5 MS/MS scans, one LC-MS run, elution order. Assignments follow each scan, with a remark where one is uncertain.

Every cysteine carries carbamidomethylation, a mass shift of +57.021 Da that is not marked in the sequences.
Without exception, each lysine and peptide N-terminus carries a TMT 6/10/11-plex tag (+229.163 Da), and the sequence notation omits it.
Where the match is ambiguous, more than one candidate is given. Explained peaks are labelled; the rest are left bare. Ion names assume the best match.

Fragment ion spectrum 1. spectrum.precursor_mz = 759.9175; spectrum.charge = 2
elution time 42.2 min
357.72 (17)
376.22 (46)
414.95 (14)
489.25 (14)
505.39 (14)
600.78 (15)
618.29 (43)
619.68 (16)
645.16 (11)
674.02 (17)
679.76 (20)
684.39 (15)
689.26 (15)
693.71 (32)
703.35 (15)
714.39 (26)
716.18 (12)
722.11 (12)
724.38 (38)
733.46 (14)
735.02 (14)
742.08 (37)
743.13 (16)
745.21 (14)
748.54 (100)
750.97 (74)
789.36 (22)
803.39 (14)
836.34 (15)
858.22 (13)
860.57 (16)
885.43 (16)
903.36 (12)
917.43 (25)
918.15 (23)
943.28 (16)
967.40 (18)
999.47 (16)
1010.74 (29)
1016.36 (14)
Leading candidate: no reliable match

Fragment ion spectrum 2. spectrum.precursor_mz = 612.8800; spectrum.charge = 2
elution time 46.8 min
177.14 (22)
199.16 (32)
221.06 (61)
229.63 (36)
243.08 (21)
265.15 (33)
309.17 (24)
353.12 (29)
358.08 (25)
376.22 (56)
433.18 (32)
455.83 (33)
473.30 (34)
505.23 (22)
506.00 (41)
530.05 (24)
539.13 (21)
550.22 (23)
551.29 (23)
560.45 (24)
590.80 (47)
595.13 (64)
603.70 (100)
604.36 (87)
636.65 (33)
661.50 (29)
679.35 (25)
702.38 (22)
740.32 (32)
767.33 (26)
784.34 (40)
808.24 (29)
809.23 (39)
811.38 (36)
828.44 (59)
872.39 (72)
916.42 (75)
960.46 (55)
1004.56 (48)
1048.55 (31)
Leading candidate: none found

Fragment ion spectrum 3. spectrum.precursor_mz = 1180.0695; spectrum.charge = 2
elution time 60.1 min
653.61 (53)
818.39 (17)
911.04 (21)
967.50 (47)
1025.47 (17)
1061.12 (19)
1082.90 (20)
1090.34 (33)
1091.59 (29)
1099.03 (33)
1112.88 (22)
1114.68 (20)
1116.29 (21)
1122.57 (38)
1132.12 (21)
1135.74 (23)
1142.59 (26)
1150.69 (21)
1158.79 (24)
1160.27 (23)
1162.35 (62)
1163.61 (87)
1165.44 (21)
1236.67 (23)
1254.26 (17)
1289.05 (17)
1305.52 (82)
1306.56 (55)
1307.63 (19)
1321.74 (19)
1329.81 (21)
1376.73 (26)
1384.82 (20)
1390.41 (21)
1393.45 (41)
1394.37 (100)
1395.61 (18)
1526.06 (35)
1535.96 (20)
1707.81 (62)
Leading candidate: not identified

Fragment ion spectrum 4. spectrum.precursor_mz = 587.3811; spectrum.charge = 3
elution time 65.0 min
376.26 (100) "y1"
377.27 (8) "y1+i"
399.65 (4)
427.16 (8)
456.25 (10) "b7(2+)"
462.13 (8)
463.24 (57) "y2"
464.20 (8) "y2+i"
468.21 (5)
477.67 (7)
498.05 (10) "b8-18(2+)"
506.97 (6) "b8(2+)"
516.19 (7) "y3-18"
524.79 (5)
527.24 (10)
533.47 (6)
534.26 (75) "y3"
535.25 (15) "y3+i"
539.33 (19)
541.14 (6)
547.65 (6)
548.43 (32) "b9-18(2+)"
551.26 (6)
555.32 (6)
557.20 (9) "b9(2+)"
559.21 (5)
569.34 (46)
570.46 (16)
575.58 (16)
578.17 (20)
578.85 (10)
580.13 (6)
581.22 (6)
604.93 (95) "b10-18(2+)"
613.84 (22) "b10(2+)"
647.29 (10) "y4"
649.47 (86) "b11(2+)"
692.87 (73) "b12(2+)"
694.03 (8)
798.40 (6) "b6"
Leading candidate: ATIGILITTIASK
Probability: 0.90
Other possibilities: none found
Modified residues: only the fixed ones
Molecular formula: C75[13C]8H148N16[15N]2O22

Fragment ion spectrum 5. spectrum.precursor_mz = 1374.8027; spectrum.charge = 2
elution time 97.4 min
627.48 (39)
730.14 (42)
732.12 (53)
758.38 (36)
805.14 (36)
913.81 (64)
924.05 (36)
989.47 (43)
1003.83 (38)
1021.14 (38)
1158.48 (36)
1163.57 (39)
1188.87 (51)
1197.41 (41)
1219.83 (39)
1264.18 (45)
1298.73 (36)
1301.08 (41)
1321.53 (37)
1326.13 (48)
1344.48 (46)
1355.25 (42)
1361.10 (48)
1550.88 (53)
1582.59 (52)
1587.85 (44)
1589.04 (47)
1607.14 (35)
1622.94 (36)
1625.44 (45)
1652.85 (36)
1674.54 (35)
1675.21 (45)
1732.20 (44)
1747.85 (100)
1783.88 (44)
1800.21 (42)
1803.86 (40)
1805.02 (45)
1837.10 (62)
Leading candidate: no peptide assigned

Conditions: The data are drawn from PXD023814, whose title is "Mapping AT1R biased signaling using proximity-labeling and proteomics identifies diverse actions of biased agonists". Sample organism: Homo sapiens. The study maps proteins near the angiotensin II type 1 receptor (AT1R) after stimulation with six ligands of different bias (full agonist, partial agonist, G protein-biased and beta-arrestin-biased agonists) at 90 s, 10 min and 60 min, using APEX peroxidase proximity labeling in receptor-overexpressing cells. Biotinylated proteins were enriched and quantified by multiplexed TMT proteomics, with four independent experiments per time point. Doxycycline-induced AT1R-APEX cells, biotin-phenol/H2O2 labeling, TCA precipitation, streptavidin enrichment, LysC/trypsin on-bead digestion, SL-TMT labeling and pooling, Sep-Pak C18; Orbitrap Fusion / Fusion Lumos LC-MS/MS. Sample details: material: cells (streptavidin-enriched proximity-labeled proteins); genotype: doxycycline-inducible AT1R-APEX overexpression; extract: biotin-streptavidin enrichment; method: TMT multiplexed labeling, Orbitrap. Proteolysis was carried out with trypsin. Fragmentation by CID. Fragment m/z values are accurate only to about 0.5.